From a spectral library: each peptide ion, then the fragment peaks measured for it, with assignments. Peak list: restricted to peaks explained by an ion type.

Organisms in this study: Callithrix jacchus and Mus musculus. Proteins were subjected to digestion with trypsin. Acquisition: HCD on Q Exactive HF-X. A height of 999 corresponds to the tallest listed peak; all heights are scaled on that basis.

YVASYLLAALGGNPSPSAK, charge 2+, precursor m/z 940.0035
136.075 469 imm Y
147.112 190 y1
171.112 144 int(VA)
218.149 145 y2
235.143 305 a2
242.148 116 int(ALG)
245.128 112 b2-H2O
263.138 251 b2
402.234 720 y4
435.223 146 int(ASYL)
586.318 656 y6
757.387 294 y8
814.405 999 y9
927.489 510 y10
998.525 582 y11
1069.563 637 y12
1182.643 430 y13
1295.740 217 y14
Estimated confidence: 99%